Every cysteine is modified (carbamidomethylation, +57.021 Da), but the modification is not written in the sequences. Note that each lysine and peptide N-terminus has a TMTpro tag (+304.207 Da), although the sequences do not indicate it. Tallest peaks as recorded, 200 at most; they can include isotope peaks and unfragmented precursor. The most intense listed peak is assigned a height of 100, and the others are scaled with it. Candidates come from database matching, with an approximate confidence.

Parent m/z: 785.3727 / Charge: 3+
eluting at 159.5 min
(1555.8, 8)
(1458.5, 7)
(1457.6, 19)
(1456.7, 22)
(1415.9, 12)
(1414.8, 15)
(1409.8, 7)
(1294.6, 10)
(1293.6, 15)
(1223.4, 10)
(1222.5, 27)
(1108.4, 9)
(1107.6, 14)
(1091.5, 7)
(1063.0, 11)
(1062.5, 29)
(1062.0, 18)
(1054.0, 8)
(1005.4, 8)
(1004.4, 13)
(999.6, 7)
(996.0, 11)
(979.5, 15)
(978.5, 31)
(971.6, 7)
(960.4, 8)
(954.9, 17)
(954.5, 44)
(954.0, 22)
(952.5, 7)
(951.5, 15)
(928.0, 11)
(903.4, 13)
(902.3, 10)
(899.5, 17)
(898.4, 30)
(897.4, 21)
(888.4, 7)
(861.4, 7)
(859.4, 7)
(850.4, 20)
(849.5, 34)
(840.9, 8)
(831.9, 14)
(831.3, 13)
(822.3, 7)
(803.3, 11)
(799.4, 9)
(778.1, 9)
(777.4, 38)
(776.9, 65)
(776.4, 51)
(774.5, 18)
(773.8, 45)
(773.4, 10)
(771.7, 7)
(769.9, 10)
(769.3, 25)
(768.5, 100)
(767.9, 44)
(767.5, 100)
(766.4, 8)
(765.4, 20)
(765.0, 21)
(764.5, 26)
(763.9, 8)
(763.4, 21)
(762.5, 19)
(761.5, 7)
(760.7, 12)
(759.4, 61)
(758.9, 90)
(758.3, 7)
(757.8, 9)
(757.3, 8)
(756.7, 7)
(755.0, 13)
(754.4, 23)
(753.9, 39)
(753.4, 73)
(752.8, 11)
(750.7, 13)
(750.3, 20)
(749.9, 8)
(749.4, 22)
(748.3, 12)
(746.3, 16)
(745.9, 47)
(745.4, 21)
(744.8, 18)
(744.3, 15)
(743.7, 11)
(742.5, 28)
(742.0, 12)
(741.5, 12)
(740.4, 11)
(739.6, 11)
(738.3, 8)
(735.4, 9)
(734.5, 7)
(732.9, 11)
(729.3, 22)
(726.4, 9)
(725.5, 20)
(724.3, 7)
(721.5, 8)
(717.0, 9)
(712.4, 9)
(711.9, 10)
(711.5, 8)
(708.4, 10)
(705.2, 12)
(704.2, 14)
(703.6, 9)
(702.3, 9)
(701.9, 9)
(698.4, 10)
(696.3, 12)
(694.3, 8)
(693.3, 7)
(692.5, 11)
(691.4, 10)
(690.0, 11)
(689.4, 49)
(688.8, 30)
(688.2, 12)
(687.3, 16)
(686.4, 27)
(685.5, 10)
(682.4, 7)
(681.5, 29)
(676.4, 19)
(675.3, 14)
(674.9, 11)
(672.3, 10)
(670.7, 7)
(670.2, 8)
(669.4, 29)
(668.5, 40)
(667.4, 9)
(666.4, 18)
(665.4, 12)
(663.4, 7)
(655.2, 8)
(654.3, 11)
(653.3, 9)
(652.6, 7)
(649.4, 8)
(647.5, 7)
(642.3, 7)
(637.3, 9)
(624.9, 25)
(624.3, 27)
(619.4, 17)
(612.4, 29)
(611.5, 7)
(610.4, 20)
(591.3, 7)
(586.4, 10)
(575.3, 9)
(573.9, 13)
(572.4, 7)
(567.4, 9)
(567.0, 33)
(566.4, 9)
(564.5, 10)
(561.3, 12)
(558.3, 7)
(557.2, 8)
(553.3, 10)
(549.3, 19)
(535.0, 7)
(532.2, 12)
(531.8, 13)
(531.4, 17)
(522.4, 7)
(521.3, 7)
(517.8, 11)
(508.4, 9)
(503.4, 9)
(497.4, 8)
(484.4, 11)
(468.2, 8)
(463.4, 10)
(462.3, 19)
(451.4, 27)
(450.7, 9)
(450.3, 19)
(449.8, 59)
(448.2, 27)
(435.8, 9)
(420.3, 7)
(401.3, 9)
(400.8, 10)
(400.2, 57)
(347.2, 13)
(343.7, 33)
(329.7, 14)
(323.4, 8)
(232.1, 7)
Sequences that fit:
1. EDHLVYADEESSNITDGR, probability 99%
Calculated mass: 2353.0995 Da | Mass error: -1.4 ppm | Share of listed intensity explained: 25% | Bonds covered: 15 of 17 | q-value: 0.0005 | Protein: Nuclear pore complex protein Nup153 (NUP153, P49790) | Position in protein: 83-100
Interpreted peaks: 232.1 y2, 343.7 b3++, 347.2 y3, 400.2 b4++, 448.2 y4, 449.8 b5++, 521.3 a2, 531.4 b6++ or b2-H2O, 549.3 b2, 561.3 y5, 567.0 b7++, 647.5 y12++, 675.3 y6, 686.4 b3, 687.3 b3 iso1, 688.8 b9++, 753.4 b10++, 762.5 y7, 799.4 b4, 849.5 y8, 850.4 y8 iso1, 888.4 b13-H2O++, 897.4 b13++, 898.4 b5, 899.5 b5 iso1, 903.4 y16++, 954.0 b14++, 978.5 y9, 979.5 y9 iso1, 1062.0 b16++, 1107.6 y10, 1108.4 y10 iso1, 1222.5 y11, 1223.4 y11 iso1, 1293.6 y12, 1294.6 y12 iso1, 1456.7 y13, 1457.6 y13 iso1, 1555.8 y14

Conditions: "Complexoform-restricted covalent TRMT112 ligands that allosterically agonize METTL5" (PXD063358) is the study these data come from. organism=Homo sapiens. Recorded for this sample: strain: Ramos; material: cells; extract: streptavidin enrichment of probe-labelled proteins (protein-directed ABPP); method: TMT multiplex, MS3, Orbitrap; multiplexed conditions: DMSO or competitors FWG-1A, FWG-1B, FWG-2A, FWG-2B (50 µM, 3 h) followed by alkyne probes FWG-3A, FWG-3B, FWG-4A, FWG-4B (10 µM, 1 h); fraction: 02. The digesting enzyme was trypsin. The fragmentation method was CID. The fragment scans are low resolution (about ±0.5 m/z).